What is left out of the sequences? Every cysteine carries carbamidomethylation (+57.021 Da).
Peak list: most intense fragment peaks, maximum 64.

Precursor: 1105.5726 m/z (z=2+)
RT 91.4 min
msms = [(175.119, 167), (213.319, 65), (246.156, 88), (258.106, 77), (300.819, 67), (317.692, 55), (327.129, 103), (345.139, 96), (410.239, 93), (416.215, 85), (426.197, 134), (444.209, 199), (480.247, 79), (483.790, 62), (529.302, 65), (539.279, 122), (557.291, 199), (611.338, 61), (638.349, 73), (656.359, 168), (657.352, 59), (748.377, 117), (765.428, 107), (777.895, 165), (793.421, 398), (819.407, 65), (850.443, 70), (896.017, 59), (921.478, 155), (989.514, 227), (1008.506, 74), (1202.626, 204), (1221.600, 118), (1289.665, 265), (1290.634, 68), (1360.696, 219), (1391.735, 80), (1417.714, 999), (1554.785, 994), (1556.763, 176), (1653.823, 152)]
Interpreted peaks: 175.119 -> y1, 246.156 -> y2, 748.377 -> y6, 819.407 -> y7, 989.514 -> y9, 1202.626 -> y12, 1289.665 -> y13, 1360.696 -> y14, 1417.714 -> y15, 1554.785 -> y16, 777.895 -> y16²⁺, 1653.823 -> y17, 258.106 -> b3, 345.139 -> b4, 444.209 -> b5, 557.291 -> b6, 656.359 -> b7, 793.421 -> b8, 850.443 -> b9, 921.478 -> b10, 1008.506 -> b11, 1221.600 -> b14, 1391.735 -> b16, 327.129 -> b4-H2O, 426.197 -> b5-H2O, 539.279 -> b6-H2O, 638.349 -> b7-H2O, 416.215 -> a5, 765.428 -> a8
Proposed peptide: AGESVLVHGASGGVGLATCQIAR, probability 0.99
PTMs: only the fixed ones | Molecular formula: C92H156N30O31S | Precursor mass error: +1.5 ppm | Explained intensity: 87% | Cleavages seen: 14 of 22 | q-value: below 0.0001 | Protein match: Quinone oxidoreductase (Cryz, Q6AYT0) | Species: Rattus norvegicus | Neutral mass: 2209.131 Da | Order taken from the database: A1-E3, G12-V14, G15-L16, T18-I21

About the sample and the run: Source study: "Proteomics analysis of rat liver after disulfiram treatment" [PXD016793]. Species: Rattus norvegicus. Recorded for this sample: strain: Sprague-Dawley; material: liver; treatment: disulfiram; dose: 100 mg/kg body weight; medium: standard diet; time: 12 weeks. The digestion used trypsin. The measurements used Q Exactive as the mass spectrometer and HCD for fragmentation.